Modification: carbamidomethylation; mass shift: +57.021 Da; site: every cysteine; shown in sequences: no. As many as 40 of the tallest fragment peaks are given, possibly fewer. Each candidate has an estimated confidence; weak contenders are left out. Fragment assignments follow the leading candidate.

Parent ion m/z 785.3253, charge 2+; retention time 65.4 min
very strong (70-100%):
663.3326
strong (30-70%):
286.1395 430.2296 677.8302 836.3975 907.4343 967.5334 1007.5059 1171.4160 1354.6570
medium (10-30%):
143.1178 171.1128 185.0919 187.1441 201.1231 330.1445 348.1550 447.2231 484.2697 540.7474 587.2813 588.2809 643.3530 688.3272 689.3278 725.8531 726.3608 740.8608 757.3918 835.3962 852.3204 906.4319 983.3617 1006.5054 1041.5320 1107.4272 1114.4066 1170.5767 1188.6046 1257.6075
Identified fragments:
| m/z | ion |
|---|---|
| 430.2296 | y4 |
| 852.3204 | y7 |
| 983.3617 | y8 |
| 1114.4066 | y9 |
| 1171.4160 | y10 |
| 171.1128 | b2 |
| 286.1395 | b3 |
| 587.2813 | b6 |
| 1107.4272 | y10-CH4SO |
| 143.1178 | a2 |
Plausible peptides:
1) GLDIGMMDM(ox)CPGEK	98%
Mods: oxidation on M9 | Elemental formula: C62H104N16O23S4 | Bond coverage: 7 of 13 | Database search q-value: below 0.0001 | Source protein: peptidylprolyl isomerase (FKBP7, F6RD06)

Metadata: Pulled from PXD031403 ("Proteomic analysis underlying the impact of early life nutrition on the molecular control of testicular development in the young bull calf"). The sample comes from Bos taurus. Conditions of this sample: material: testes parenchyma. The sample was digested using trypsin. Tandem mass spectra were obtained on Q Exactive by means of HCD fragmentation.